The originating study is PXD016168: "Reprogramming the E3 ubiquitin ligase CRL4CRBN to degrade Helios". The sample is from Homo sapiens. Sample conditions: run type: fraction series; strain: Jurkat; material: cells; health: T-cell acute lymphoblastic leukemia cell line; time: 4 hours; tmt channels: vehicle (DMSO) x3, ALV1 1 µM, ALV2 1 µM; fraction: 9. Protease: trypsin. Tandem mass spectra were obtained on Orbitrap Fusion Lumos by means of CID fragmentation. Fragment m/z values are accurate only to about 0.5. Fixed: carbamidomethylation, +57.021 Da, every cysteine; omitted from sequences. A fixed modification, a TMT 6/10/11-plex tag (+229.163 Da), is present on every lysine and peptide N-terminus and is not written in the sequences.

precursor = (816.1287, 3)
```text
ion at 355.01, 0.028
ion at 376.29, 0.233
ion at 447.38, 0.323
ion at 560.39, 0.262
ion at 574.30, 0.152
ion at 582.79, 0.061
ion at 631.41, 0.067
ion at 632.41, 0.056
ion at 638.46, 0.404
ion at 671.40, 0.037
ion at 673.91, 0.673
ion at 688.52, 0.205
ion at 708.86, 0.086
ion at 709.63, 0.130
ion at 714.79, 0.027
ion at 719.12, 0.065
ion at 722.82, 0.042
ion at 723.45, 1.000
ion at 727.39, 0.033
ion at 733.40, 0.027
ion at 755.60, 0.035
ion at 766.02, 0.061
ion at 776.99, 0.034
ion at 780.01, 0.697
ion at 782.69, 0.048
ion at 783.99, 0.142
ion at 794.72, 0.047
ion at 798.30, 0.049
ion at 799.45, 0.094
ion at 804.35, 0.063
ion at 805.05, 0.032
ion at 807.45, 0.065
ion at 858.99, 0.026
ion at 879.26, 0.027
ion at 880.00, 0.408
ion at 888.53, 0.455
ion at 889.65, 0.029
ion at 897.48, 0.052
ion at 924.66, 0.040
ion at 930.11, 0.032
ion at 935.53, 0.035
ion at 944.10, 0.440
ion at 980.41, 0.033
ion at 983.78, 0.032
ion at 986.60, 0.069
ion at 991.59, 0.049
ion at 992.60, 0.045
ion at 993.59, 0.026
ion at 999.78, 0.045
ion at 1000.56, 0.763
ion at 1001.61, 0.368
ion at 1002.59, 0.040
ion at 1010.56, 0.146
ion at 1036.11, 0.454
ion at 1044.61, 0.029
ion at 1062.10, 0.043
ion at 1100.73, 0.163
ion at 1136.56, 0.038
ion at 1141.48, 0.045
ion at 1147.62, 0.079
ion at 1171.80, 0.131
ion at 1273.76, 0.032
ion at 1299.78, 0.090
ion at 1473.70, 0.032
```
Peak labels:
376.29	y1
447.38	y2
560.39	y3
688.52	y4
888.53	y6
1001.61	y7
1100.73	y8
1171.80	y9
1299.78	y10
719.12	y11^2+
897.48	b6
1010.56	b7
1147.62	b8
574.30	b8^2+
638.46	b9^2+
673.91	b10^2+
723.45	b11^2+
780.01	b12^2+
880.00	b14^2+
944.10	b15^2+
1000.56	b16^2+
1036.11	b17^2+
799.45	y5-18
991.59	b16-18^2+
889.65	y6 isotope
1002.59	y7 isotope
Likeliest peptide: TYTSQSIHQAVIAEQLAK, probability 99%
Mods: only the fixed ones; Calculated monoisotopic mass: 2445.3633 Da; Error: +0.4 ppm; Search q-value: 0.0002; Neutral mass: 2445.364 Da; Order taken from the database: T1-S6, A13-E14